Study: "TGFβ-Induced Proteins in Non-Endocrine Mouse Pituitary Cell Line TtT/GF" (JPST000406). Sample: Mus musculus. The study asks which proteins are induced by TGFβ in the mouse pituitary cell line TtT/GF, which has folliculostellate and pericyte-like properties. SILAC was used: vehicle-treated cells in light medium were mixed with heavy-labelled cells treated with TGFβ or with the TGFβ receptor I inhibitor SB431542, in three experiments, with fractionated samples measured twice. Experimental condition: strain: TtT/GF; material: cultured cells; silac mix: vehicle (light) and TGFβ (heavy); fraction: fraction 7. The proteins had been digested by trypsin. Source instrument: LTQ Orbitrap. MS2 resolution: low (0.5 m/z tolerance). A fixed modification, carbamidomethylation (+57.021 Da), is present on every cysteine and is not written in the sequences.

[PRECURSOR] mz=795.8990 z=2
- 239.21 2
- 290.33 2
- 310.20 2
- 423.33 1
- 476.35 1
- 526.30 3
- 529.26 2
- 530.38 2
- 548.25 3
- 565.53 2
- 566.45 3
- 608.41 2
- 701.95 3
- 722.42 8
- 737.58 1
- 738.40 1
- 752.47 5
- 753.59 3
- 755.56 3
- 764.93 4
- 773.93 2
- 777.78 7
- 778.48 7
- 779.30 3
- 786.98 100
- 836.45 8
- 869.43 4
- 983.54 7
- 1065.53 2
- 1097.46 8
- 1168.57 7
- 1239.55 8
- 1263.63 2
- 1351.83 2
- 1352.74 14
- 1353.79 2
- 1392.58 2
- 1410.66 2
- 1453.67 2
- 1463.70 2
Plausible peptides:
1. HTLAANFNPVSEER[+6.0201]	99%
PTMs: a heavy SILAC label on R14 | Chemical formula: C62[13C]6H105N21O23 | Matched intensity: 74% | From protein: Cation-dependent mannose-6-phosphate receptor (M6pr, P24668) | Location: 149-162
Marked peaks: 310.20 y2 +ER[+6.0201] | 526.30 y4 +SE | 722.42 y6 +PV | 836.45 y7 +N | 983.54 y8 +F | 1097.46 y9 +N | 1168.57 y10 +A | 1239.55 y11 +A | 1352.74 y12 +L | 755.56 b7 | 869.43 b8 +N | 1065.53 b10 +PV | 1410.66 b13 +SEE | 1263.63 b12-H2O | 786.98 prec-H2O(2+) | 1353.79 y12 iso1